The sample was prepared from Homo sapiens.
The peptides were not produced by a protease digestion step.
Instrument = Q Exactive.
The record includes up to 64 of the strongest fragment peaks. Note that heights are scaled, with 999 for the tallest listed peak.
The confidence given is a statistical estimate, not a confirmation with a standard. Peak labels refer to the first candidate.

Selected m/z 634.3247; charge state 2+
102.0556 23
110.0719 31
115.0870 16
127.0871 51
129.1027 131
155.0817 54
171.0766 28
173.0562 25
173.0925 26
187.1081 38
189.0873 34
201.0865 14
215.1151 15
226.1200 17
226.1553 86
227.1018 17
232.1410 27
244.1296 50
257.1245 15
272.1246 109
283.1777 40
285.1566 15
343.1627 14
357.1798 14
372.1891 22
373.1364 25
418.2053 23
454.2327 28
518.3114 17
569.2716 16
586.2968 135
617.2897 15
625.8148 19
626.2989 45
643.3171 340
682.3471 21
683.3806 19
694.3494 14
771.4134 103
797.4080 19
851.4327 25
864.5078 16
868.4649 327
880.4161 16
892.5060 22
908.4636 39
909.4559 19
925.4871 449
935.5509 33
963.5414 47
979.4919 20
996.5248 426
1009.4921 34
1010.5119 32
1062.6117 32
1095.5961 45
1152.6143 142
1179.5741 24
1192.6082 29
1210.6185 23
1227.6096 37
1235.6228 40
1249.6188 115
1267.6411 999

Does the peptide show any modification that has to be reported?
No reportable modification.

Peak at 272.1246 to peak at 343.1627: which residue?
They sit 71.0381 apart, and that matches alanine (A) (residue mass 71.0371).

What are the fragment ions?
y_2 +RG = 232.14; y_4 +GE = 418.21; y_6 +PA = 586.30; y_7 +G = 643.32; y_8 +K = 771.41; y_9 +P = 868.46; y_10 +G = 925.49; y_11 +A = 996.52; y_12 +V = 1095.60; y_13 +G = 1152.61; b_2 +DG = 173.06; b_3 +V = 272.12; b_4 +A = 343.16; b_8 = 682.35; b_11(2+) +PAG = 454.23; b_13 +ER = 1192.61; y_2-NH3 = 215.12; y_6-NH3 = 569.27; y_9-NH3 = 851.43; y_10-NH3 = 908.46; y_11-NH3 = 979.49; a_3 = 244.13; precursor-NH3(2+) = 625.81; precursor = 1267.64; internal GP-CO = 127.09; internal GP = 155.08; internal AGP = 226.12; internal PK = 226.16; internal GPK = 283.18; internal GVAG = 285.16; E immonium = 102.06

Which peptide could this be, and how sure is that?
DGVAGPKGPAGERG 0.99

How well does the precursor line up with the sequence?
The mass error is +2.5 ppm, as the calculated m/z is 634.3231.

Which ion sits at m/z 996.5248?
The ion y_11 accounts for m/z 996.5248: the last 11 residues (AGPKGPAGERG), charge 1+.